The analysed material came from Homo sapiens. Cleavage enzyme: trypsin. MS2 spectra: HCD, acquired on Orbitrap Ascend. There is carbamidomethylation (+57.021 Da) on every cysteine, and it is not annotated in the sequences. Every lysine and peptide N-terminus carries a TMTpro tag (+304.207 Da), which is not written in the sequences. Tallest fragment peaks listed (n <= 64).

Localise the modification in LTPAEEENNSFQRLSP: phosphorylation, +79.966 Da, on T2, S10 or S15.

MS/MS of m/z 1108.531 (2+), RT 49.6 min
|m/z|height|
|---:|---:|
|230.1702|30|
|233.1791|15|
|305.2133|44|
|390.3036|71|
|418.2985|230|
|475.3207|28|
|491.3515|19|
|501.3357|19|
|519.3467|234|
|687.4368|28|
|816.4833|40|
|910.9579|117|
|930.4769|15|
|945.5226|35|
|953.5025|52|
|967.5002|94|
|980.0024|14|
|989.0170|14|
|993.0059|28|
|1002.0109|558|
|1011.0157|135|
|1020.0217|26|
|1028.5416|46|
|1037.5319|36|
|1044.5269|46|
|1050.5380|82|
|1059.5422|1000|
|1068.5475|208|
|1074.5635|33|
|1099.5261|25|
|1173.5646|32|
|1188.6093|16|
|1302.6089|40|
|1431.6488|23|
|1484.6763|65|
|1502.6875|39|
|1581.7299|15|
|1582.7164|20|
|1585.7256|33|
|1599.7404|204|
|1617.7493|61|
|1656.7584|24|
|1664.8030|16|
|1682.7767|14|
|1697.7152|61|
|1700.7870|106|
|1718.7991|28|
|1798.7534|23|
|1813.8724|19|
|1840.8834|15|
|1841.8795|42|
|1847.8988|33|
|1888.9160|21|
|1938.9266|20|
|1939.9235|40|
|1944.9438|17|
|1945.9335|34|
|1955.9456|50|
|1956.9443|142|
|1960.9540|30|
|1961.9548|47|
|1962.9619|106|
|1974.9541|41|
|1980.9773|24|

Judged by b13^2 at 910.9579, b14^2 at 967.5002 and b12 at 1664.8030, the fit is to S15 and not to S10. The ion evidence from b2 at 519.3467, b13^2 at 910.9579 and b14^2 at 967.5002 matches a modified S15 and not a modification on T2. S15 bears the modification, and the peptide is LTPAEEENNSFQRLS[+79.9663]P.

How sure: 0.99
What each peak is:
1697.7152  y14
1798.7534  y15
418.2985  b1
519.3467  b2
687.4368  b4
816.4833  b5
945.5226  b6
1074.5635  b7
1188.6093  b8
1664.8030  b12
910.9579  b13^2
967.5002  b14^2
930.4769  y8-H3PO4
1044.5269  y9-H3PO4
1173.5646  y10-H3PO4
1302.6089  y11-H3PO4
1431.6488  y12-H3PO4
1502.6875  y13-H3PO4
1599.7404  y14-H3PO4
1700.7870  y15-H3PO4
501.3357  b2-H2O
1002.0109  b15-H3PO4^2
390.3036  a1
491.3515  a2
1059.5422  prec-H3PO4^2
1099.5261  prec-H2O^2
305.2133  cleaved tag